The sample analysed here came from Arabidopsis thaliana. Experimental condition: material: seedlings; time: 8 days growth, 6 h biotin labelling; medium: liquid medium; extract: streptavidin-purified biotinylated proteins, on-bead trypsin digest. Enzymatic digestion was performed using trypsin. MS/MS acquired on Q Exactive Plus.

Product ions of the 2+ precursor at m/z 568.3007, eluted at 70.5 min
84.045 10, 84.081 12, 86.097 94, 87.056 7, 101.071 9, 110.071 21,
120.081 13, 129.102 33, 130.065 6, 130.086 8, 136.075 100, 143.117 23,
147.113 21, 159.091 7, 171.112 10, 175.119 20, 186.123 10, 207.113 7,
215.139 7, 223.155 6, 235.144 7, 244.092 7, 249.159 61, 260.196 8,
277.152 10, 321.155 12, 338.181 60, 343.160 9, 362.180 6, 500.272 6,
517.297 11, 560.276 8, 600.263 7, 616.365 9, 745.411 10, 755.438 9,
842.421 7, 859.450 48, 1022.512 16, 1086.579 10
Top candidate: LYNEVQELK
Match probability: 90%
Modified residues: none
Chemical formula: C51H82N12O17
Calculated mass: 1134.5921 Da
Backbone bonds with an ion: 7 of 8
Neutral mass: 1134.587 Da
Order not fixed by the main ion series: Q6-E7
Fragment assignments: 147.113 y1 +K | 260.196 y2 +L | 517.297 y4 +QE | 616.365 y5 +V | 745.411 y6 +E | 859.450 y7 +N | 1022.512 y8 +Y | 277.152 b2 +LY | 129.102 y1-H2O | 130.086 y1-NH3 | 500.272 y4-NH3 | 842.421 y7-NH3 | 249.159 a2 | 244.092 internal NE | 343.160 internal NEV | 84.045 E-H2O immonium | 84.081 K-NH3 immonium | 86.097 L/I immonium | 87.056 N immonium | 101.071 Q immonium | 136.075 Y immonium